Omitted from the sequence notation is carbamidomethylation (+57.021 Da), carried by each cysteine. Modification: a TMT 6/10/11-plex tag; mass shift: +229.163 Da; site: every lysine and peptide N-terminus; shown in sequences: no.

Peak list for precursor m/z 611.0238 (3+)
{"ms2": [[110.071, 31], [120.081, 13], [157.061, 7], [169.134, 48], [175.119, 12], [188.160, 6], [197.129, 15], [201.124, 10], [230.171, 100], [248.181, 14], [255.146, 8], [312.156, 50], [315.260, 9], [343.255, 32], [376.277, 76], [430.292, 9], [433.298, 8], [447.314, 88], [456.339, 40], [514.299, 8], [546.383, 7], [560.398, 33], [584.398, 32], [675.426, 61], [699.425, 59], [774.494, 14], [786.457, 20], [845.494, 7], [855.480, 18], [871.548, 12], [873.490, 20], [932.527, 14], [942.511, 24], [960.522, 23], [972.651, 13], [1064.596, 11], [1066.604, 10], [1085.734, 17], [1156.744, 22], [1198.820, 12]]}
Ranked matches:
1. LLQDSSSPVDLAK (very strong, 99%)
Mods: only the fixed ones | Elemental formula: C75[13C]8H141N17[15N]2O26 | Observed mass: 1830.050 Da
Fragment ions: {"376.277": "y1", "447.314": "y2", "560.398": "y3", "675.426": "y4", "774.494": "y5", "871.548": "y6", "343.255": "b1", "456.339": "b2", "584.398": "b3", "699.425": "b4", "786.457": "b5", "873.490": "b6", "960.522": "b7", "514.299": "y8-H2O^2", "855.480": "b6-H2O", "942.511": "b7-H2O", "315.260": "a1", "845.494": "a6", "932.527": "a7", "169.134": "int(PV-CO)", "197.129": "int(PV)", "312.156": "int(PVD)", "230.171": "tag ion"}

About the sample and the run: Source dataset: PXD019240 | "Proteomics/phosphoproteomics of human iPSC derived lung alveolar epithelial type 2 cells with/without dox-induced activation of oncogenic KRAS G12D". This sample is of Homo sapiens origin. The sample: strain: iPSC line with NKX2-1 GFP and SFTPC tdTomato reporters; material: iPSC-derived alveolar epithelial type 2 cells; genotype: doxycycline-inducible KRAS G12D in AAVS1; extract: whole proteome; tmt mix: doxycycline vs vehicle. Cleavage enzyme: trypsin. Spectra from Q Exactive HF-X. Where isotope peaks gave a fragment's charge, it was converted to its singly charged m/z.